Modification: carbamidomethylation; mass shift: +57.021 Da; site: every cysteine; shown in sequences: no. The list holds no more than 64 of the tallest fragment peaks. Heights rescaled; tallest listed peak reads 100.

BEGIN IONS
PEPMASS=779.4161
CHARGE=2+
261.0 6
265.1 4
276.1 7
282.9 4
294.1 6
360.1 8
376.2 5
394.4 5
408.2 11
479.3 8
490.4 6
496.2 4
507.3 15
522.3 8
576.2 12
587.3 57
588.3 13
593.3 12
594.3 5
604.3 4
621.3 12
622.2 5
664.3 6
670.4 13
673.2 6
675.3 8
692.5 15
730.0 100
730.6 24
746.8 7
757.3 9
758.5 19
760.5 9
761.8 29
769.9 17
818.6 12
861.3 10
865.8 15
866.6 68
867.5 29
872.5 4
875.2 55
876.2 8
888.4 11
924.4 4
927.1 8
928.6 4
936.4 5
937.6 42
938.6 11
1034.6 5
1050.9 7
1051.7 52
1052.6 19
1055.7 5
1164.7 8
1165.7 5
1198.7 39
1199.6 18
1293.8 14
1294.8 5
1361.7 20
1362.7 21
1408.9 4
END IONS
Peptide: VPYFNAPVYLENK[+4.0251]
ID confidence: 99%
Modified residues: a SILAC label on K13
Elemental formula: C75H104[2H]4N16O20
Mass error: -0.0 ppm
Bond coverage: 9 of 12
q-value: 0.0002
Protein's organism: Homo sapiens
Precursor neutral mass: 1556.818 Da
Order taken from the database: P7-V8, Y9-L10, N12-K13
Peak annotations: 730.0 y12^2, 866.6 y7, 1051.7 y9, 937.6 y8, 1198.7 y10, 867.5 y7 M+1, 1362.7 y11 M+1, 1361.7 y11, 1052.6 y9 M+1, 1199.6 y10 M+1, 692.5 b6, 507.3 b4 or y4, 1293.8 b11, 670.4 y5, 621.3 b5, 593.3 a5, 888.4 b8, 938.6 y8 M+1, 479.3 a4, 675.3 b6-NH3, 360.1 b3, 1164.7 b10, 664.3 a6, 1165.7 b10 M+1, 394.4 y3, 622.2 b5 M+1, 1294.8 b11 M+1, 604.3 b5-NH3, 265.1 y2

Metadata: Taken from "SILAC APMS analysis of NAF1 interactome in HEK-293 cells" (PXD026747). Species sampled: Homo sapiens. Experimental condition: strain: Flp-In T-REx 293; material: cells; time: 3 h induction. The sample was digested using trypsin. The data come from LTQ Orbitrap Elite. Low-resolution MS/MS; allow 0.5 m/z on fragment masses.